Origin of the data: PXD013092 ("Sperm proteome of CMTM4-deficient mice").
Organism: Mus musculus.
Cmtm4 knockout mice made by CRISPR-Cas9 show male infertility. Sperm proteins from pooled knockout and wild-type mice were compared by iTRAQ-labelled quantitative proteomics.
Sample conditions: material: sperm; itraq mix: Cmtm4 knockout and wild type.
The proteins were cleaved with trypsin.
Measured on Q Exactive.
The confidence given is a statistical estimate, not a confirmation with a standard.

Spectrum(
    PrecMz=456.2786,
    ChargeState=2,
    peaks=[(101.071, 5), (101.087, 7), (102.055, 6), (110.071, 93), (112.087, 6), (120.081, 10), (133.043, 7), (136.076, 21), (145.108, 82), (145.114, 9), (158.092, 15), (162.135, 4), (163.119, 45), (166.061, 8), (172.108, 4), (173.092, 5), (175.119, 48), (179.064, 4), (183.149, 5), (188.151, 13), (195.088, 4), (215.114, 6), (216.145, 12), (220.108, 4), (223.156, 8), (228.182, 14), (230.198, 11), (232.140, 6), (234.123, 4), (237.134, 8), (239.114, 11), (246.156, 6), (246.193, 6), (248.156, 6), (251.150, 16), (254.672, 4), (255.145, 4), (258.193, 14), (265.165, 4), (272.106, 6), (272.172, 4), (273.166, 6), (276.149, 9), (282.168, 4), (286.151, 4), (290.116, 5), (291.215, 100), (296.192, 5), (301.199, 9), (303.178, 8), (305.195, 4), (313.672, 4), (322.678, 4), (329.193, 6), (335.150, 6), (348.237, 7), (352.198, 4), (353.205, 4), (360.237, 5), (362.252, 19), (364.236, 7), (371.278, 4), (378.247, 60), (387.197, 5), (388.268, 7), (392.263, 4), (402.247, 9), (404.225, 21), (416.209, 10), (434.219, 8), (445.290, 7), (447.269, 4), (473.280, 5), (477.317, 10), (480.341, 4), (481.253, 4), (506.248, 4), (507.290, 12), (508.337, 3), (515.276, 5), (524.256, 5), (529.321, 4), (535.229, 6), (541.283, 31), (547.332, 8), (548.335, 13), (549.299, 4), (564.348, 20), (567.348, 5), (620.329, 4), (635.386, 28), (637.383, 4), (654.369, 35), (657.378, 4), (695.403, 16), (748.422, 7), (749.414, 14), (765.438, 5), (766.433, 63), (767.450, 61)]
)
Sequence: [iTRAQ4plex]-LLHTAGR (98%)
Bond coverage: 6 of 6; Observed mass: 910.543 Da
Assignments:
- y1, 175.12
- y2, 232.14
- y3, 303.18
- y4, 404.23
- y5, 541.28
- y6, 654.37
- b1, 258.19
- b2, 371.28
- b3, 508.34
- b4²⁺, 305.20
- y1-NH3, 158.09
- y2-NH3, 215.11
- y3-NH3, 286.15
- y4-NH3, 387.20
- y5-NH3, 524.26
- b4-H2O²⁺, 296.19
- a1, 230.20
- a3, 480.34
- internal LHT, 352.20
- imm H, 110.07
- imm R-NH3, 112.09
- whole tag, 145.11